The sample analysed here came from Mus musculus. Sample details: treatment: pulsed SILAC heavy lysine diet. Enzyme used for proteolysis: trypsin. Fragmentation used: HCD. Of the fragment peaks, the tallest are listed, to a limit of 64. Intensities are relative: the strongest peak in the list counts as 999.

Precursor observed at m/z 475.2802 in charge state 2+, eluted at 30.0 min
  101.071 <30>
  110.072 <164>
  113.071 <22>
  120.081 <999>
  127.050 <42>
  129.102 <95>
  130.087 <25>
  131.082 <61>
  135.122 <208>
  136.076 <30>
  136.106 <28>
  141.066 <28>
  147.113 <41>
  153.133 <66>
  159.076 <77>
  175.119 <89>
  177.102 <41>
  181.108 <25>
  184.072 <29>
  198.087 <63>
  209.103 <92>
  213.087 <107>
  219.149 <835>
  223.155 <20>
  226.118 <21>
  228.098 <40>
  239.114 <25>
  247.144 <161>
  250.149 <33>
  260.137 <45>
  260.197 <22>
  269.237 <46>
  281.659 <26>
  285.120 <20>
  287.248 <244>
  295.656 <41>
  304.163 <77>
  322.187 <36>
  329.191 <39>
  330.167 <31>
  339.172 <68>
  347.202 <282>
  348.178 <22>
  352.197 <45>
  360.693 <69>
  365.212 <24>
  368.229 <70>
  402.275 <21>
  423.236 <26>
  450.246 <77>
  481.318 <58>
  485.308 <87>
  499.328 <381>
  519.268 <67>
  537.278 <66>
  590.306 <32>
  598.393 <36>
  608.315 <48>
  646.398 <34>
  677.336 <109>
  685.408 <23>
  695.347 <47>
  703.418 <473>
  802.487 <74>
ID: FVGFPDK(+6.02)K(+6.02) (99%)
Modifications: a heavy SILAC label on K7 and a heavy SILAC label on K8 | Chemical formula: C34[13C]12H68N10O11 | Calculated monoisotopic mass: 948.5472 Da | Share of listed intensity explained: 65% | Cleavages seen: 7 of 7 | Protein match: Hyaluronan and proteoglycan link protein 1 (Hapln1, Q9QUP5) | Protein positions: 336-343 | Taxon: Mus musculus | Neutral mass: 948.546 Da | Stretches of unproven order: none
Peak annotations: F immonium 120.08; y1-18 135.12; y1-17 136.11; y1 153.13; internal-PD 213.09; a2 219.15; b2 247.14; internal-DK(+6.02) 250.15; y2-18 269.24; y2 287.25; b3 304.16; internal-PDK(+6.02) 347.20; y3 402.28; y4-18 481.32; y4 499.33; y5 646.40; y6-18 685.41; y6 703.42; y7 802.49